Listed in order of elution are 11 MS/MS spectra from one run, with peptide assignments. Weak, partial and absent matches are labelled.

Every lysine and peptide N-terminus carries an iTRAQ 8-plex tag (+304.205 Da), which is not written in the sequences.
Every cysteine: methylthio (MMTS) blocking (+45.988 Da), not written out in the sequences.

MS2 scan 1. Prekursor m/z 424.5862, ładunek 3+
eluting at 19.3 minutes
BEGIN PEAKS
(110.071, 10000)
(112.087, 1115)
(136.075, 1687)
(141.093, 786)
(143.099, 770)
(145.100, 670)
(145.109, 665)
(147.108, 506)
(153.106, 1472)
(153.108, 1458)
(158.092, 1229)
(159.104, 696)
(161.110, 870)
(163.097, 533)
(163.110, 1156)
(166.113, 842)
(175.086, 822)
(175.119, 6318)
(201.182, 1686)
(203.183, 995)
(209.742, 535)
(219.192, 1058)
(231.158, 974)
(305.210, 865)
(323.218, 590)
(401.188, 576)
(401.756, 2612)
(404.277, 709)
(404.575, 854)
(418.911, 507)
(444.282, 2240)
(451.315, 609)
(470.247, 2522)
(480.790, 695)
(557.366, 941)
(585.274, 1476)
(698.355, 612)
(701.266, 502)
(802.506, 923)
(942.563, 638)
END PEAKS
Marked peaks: 175.119 -> y(1), 470.247 -> y(4), 585.274 -> y(5), 698.355 -> y(6), 231.158 -> b(1) 2+, 802.506 -> b(4), 401.756 -> b(4) 2+, 480.790 -> b(6) 2+, 158.092 -> y(1)-NH3, 557.366 -> b(2)-NH3, 942.563 -> b(6)-H2O, 418.911 -> precursor-NH3 3+, 110.071 -> immonium H, 112.087 -> immonium R-NH3, 305.210 -> whole tag
Proposed peptide: RLLDASHR
How sure: 0.99
Could also be: none

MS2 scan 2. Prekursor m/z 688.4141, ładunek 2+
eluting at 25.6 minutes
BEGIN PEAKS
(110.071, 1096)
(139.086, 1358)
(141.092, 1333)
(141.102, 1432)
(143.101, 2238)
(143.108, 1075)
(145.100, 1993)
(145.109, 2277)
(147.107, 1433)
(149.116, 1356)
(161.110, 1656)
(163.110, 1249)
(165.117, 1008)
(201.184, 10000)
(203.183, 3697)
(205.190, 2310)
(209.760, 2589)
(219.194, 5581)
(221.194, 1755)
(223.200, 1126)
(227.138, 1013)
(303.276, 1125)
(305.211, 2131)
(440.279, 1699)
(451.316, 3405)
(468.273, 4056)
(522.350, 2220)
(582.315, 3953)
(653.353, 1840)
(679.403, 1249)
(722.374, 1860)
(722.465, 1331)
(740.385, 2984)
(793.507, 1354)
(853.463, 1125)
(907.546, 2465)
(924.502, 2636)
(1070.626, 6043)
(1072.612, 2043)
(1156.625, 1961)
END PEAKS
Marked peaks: 451.316 -> y(1), 522.350 -> y(2), 722.465 -> y(4), 793.507 -> y(5), 907.546 -> y(6), 468.273 -> b(1), 582.315 -> b(2), 653.353 -> b(3), 740.385 -> b(4), 853.463 -> b(5), 924.502 -> b(6), 722.374 -> b(4)-H2O, 440.279 -> a(1), 679.403 -> precursor-NH3 2+, 305.211 -> whole tag
Proposed peptide: YNASLAK via the M+1 peak
How sure: 0.99
Could also be: none

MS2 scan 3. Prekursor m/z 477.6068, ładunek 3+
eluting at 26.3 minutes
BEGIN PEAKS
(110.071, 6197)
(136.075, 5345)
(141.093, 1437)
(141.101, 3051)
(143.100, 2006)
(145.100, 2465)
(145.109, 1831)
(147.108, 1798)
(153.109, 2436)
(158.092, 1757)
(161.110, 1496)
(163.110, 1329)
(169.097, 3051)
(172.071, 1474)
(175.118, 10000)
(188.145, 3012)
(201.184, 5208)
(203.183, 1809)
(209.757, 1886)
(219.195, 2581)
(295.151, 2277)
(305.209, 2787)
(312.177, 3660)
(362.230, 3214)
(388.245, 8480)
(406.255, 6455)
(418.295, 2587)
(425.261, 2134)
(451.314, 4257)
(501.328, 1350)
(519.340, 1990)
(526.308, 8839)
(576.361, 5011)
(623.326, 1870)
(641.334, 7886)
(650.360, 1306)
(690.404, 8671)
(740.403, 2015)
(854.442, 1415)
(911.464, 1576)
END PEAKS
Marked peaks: 175.118 -> y(1), 312.177 -> y(2), 425.261 -> y(3), 526.308 -> y(4), 641.334 -> y(5), 740.403 -> y(6), 854.442 -> y(7), 911.464 -> y(8), 406.255 -> b(1), 519.340 -> b(2), 576.361 -> b(3), 690.404 -> b(4), 158.092 -> y(1)-NH3, 295.151 -> y(2)-NH3, 623.326 -> y(5)-H2O, 501.328 -> b(2)-H2O, 172.071 -> internal GN, 110.071 -> immonium H, 305.209 -> whole tag
Proposed peptide: TLGNVDTLHR via the M+1 peak
How sure: 0.99
Could also be: none

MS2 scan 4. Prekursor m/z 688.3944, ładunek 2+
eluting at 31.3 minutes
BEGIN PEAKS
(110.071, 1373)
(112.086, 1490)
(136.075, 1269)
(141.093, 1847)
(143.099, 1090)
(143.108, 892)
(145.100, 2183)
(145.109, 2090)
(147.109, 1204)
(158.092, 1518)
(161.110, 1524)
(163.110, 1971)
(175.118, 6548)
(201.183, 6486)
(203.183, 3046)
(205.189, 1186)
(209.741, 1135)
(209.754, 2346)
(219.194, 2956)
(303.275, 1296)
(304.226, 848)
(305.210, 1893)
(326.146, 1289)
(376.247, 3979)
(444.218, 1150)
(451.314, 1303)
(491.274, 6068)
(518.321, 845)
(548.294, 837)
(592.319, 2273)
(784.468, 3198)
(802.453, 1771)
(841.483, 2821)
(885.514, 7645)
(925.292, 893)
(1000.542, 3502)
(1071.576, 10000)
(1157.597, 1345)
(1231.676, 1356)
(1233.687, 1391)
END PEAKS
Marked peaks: 175.118 -> y(1), 784.468 -> y(7), 885.514 -> y(8), 1000.542 -> y(9), 376.247 -> b(1), 491.274 -> b(2), 592.319 -> b(3), 802.453 -> b(5), 158.092 -> y(1)-NH3, 444.218 -> y(4)-NH3, 112.086 -> immonium R-NH3, 305.210 -> whole tag
Proposed peptide: ADTPLLTGQR
How sure: 0.99
Could also be: none

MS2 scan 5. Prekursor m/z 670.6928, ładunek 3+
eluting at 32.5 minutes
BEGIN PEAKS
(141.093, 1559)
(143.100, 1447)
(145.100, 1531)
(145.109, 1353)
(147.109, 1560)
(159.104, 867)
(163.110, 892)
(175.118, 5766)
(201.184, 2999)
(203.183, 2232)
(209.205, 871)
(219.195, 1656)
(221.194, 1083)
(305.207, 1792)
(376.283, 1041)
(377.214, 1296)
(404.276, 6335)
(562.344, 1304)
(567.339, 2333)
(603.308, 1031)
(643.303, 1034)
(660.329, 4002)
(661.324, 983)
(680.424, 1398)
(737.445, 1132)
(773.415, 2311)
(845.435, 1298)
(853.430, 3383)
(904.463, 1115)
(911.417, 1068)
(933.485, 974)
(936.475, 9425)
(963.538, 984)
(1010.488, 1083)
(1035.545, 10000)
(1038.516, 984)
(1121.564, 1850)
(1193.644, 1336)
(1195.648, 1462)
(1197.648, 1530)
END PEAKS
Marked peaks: 175.118 -> y(1), 562.344 -> b(3), 845.435 -> y(7)-NH3
Proposed peptide: SIGLENTEANRQAFR
How sure: 0.60
Could also be: something else, 0.40

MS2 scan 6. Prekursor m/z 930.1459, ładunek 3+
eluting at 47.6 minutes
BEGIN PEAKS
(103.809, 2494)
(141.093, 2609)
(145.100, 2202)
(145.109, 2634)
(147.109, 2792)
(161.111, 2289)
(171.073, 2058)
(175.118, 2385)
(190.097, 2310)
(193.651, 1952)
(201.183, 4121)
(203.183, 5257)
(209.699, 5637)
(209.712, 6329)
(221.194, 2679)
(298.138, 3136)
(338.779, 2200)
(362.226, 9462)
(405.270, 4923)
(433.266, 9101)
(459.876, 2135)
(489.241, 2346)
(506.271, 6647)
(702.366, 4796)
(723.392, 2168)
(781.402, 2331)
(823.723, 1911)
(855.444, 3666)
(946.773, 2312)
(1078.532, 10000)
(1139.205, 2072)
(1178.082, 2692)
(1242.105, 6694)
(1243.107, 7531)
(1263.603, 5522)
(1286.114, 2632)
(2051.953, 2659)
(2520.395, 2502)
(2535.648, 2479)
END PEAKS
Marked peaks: 175.118 -> y(1), 506.271 -> y(4), 781.402 -> y(6), 1078.532 -> y(9), 1263.603 -> y(12), 1178.082 -> y(20) 2+, 433.266 -> b(2), 702.366 -> b(5), 855.444 -> b(13) 2+, 489.241 -> y(4)-NH3, 405.270 -> a(2), 298.138 -> internal PAE
Proposed peptide: GAPGDFGGEKGGAPAEFQPSFR via the M+1 peak
How sure: 0.90
Could also be: none

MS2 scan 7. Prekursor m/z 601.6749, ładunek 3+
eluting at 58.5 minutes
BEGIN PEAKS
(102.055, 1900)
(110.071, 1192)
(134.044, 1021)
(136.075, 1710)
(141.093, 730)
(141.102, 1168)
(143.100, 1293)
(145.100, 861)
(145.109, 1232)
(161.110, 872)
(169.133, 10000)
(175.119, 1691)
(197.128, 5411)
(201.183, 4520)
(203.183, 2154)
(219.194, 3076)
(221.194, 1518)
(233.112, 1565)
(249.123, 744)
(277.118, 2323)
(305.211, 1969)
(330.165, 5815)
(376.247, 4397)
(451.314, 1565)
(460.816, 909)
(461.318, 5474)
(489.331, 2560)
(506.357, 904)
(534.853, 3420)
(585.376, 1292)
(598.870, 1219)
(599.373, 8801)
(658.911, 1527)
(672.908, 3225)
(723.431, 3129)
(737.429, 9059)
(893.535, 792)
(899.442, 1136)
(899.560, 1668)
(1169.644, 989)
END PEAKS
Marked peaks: 134.044 -> y(1), 233.112 -> y(2), 330.165 -> y(3), 376.247 -> b(1), 489.331 -> b(2), 461.318 -> b(3) 2+, 534.853 -> b(4) 2+, 599.373 -> b(5) 2+, 672.908 -> b(6) 2+, 737.429 -> b(7) 2+, 169.133 -> internal PV-CO, 197.128 -> internal PV, 249.123 -> internal FE-CO, 277.118 -> internal FE, 102.055 -> immonium E, 305.211 -> whole tag
Proposed peptide: AIKFEFEPVD
How sure: 0.99
Could also be: none

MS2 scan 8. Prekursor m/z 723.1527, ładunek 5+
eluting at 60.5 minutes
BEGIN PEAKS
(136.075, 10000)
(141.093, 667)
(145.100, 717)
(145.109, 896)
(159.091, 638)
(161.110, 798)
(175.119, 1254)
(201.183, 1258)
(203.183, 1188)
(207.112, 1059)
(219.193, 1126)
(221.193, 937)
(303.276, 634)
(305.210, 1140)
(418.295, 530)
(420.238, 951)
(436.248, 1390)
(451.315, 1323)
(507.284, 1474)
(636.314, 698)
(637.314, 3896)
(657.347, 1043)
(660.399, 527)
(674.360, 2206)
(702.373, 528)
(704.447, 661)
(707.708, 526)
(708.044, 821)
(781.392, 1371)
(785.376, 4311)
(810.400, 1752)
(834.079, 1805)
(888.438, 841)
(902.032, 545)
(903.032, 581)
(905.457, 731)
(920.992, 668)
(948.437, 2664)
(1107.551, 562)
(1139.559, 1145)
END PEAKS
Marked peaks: 175.119 -> y(1), 920.992 -> y(12) 2+, 657.347 -> y(13) 3+, 1107.551 -> y(15) 2+, 781.392 -> y(17) 3+, 810.400 -> y(18) 3+, 834.079 -> y(19) 3+, 888.438 -> y(20) 3+, 436.248 -> b(1), 507.284 -> b(2), 785.376 -> b(4), 948.437 -> b(5), 136.075 -> immonium Y, 159.091 -> immonium W, 305.210 -> whole tag
Proposed peptide: MAYDYYASGAEDEWTLKENREAFSR via the M+1 peak
How sure: 0.90
Could also be: none

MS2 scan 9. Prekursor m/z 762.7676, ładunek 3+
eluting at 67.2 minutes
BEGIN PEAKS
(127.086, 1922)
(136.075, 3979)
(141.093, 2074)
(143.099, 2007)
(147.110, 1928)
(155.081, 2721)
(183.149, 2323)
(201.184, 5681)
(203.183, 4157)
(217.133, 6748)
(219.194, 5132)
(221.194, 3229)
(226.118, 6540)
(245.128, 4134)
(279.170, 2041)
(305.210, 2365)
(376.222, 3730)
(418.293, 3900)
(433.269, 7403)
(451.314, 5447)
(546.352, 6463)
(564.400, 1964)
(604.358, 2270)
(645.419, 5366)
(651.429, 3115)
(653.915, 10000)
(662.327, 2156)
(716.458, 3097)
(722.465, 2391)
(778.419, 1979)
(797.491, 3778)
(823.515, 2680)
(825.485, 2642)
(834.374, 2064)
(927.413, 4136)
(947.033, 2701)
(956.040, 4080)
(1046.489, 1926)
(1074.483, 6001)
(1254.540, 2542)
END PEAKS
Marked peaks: 279.170 -> y(2), 376.222 -> y(3), 433.269 -> b(1), 546.352 -> b(2), 645.419 -> b(3), 716.458 -> b(4), 653.915 -> b(7) 2+, 956.040 -> b(13) 2+, 947.033 -> b(13)-H2O 2+, 305.210 -> whole tag
Proposed peptide: QLVATGKPESFSGPFL
How sure: 0.90
Could also be: none

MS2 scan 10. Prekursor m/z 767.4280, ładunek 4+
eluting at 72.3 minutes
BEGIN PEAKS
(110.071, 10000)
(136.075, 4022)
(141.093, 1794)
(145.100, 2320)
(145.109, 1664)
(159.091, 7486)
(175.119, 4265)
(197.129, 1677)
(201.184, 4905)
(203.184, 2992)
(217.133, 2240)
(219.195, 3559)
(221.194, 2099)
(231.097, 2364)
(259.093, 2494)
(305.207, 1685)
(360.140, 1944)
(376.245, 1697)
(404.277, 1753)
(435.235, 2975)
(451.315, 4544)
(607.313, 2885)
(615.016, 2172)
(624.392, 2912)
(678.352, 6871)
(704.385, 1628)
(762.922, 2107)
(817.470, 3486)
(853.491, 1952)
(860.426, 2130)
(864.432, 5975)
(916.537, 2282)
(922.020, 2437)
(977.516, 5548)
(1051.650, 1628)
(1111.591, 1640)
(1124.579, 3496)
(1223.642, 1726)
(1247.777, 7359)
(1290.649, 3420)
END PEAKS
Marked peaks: 175.119 -> y(1), 435.235 -> y(3), 1051.650 -> y(6), 1247.777 -> y(8), 624.392 -> y(8) 2+, 853.491 -> y(12) 2+, 922.020 -> y(13) 2+, 615.016 -> y(13) 3+, 607.313 -> b(3), 678.352 -> b(4), 864.432 -> b(5), 977.516 -> b(6), 1124.579 -> b(7), 1223.642 -> b(8), 860.426 -> b(12) 2+, 762.922 -> precursor-NH3 4+, 197.129 -> internal VP, 231.097 -> internal TE, 259.093 -> internal EE, 360.140 -> internal TEE, 110.071 -> immonium H, 136.075 -> immonium Y, 159.091 -> immonium W
Proposed peptide: GMNAWLFVHTEEVPVALKPYR via the M+1 peak
How sure: 0.99
Could also be: none

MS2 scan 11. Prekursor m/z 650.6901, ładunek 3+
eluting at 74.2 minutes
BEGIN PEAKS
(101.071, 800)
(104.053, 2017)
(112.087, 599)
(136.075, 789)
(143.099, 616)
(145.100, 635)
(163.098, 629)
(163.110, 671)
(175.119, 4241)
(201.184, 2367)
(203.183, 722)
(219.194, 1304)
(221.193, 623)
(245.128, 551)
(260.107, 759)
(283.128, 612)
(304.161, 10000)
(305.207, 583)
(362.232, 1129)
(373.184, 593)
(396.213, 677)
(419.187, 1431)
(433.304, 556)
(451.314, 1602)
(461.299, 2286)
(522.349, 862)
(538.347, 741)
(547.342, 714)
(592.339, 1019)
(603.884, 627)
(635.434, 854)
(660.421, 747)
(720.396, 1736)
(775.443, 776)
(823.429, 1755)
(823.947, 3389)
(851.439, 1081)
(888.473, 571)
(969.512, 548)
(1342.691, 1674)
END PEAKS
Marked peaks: 175.119 -> y(1), 304.161 -> y(2), 419.187 -> y(3), 362.232 -> b(1), 461.299 -> b(2), 592.339 -> b(3), 720.396 -> b(4), 851.439 -> b(5), 823.947 -> b(12) 2+, 888.473 -> b(13) 2+, 969.512 -> y(8)-NH3, 433.304 -> a(2), 260.107 -> internal MQ, 101.071 -> immonium Q, 104.053 -> immonium M, 112.087 -> immonium R-NH3
Proposed peptide: GVMQMLNAIIRN[Deamidated]ER
How sure: 0.99
Could also be: none

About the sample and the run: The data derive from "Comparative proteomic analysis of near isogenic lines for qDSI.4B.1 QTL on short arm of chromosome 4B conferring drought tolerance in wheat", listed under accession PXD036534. Derived from Triticum aestivum. Experimental condition: strain: near-isogenic line pair qDSI.4B.1-8; material: flag leaf; time: 7 days after anthesis; fraction: 8. Cleaved with trypsin. Analysis was carried out on Q Exactive HF.